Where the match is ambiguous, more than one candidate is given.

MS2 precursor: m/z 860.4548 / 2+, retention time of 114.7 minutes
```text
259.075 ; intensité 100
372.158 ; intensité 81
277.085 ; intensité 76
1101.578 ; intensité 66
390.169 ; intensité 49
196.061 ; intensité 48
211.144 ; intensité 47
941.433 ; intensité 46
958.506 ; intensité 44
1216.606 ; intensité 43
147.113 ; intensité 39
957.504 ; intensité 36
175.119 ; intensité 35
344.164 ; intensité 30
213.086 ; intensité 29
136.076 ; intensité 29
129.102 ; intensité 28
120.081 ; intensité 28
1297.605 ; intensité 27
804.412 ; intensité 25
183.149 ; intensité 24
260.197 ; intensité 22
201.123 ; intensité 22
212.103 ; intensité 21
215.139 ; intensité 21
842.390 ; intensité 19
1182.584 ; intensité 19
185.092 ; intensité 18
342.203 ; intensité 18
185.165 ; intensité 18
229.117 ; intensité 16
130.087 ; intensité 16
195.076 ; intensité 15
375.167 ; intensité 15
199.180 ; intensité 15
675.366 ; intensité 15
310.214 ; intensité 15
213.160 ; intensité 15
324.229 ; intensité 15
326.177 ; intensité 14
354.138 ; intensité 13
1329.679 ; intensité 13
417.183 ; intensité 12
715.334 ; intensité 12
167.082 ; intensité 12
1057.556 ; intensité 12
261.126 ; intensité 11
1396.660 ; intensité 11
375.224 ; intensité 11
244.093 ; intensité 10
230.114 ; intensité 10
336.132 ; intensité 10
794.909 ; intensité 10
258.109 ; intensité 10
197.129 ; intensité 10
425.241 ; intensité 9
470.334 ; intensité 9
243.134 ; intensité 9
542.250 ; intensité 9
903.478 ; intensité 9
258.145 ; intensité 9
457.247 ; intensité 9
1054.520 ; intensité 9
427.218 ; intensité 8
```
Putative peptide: IPLVN[Deamidated]GAIPEAPENER
Match confidence: almost certain, 99%
Modifications: deamidation on N5
Molecular formula: C75H122N20O26
Bond coverage: 8 of 15
From protein: Transmembrane protein (CELE_F55A12.2, H2KYZ8)
Location: 290-305
Organism: Caenorhabditis elegans
Order not shown by the fragments: I1-P2, G6-A7, P9-E10, A11-E15
What each peak is:
b2: 211.14
y8: 941.43
y1: 175.12
y12: 1297.61
a2: 183.15
y11: 1182.58
b3: 324.23
y6: 715.33
y13: 1396.66
y15-H2O++: 794.91
y9: 1054.52

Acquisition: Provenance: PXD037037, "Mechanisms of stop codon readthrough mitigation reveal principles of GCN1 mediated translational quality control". Organisms in this study: Caenorhabditis elegans and Homo sapiens. Protein digestion was performed with trypsin. Fragmentation: HCD; instrument: Q Exactive HF.